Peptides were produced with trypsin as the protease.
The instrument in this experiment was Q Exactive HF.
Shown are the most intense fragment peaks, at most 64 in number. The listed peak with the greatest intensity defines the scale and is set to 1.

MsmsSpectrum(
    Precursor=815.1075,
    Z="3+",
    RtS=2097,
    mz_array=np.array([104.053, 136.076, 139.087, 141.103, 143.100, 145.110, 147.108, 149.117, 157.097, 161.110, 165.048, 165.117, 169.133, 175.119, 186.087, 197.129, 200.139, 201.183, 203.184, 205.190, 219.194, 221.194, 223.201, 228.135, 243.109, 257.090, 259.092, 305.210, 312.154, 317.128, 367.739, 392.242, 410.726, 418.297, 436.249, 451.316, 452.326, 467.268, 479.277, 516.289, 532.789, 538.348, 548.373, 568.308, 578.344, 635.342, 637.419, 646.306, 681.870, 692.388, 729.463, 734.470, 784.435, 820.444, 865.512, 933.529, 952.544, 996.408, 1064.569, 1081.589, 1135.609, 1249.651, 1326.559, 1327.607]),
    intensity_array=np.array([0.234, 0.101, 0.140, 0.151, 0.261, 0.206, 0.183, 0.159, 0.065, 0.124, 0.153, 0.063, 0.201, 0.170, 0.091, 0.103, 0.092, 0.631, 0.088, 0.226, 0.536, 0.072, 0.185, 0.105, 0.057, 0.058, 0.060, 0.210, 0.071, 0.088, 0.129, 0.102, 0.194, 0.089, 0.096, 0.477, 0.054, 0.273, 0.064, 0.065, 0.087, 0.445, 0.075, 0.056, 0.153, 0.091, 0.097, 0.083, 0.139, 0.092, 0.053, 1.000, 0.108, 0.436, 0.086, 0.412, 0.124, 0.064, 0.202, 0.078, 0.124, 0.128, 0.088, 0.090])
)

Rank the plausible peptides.
- [iTRAQ8plex]-SSVNQLMANLESMPVSK[iTRAQ8plex]: 99%

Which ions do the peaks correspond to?
451.316 -> y1 +K[iTRAQ8plex]; 538.348 -> y2 +S; 637.419 -> y3 +V; 734.470 -> y4 +P; 367.739 -> y4^2; 865.512 -> y5 +M; 952.544 -> y6 +S; 1081.589 -> y7 +E; 392.242 -> b1 +[iTRAQ8plex]-S; 479.277 -> b2 +S; 578.344 -> b3 +V; 692.388 -> b4 +N; 820.444 -> b5 +Q; 933.529 -> b6 +L; 1064.569 -> b7 +M; 1135.609 -> b8 +A; 1249.651 -> b9 +N; 681.870 -> y10-NH3^2; 169.133 -> internal PV-CO; 186.087 -> internal AN; 197.129 -> internal PV; 200.139 -> internal NL-CO; 228.135 -> internal NL; 243.109 -> internal NQ; 317.128 -> internal MAN; 104.053 -> imm(M); 305.210 -> tag ion

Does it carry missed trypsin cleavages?
Zero.

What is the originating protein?
Calcium dependent secretion activator (A0A3Q1GJW7), residues 309 to 325 (other genes whose proteins hold it: 4).

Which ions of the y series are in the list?
y1, y2, y3, y4, y5, y6 and y7.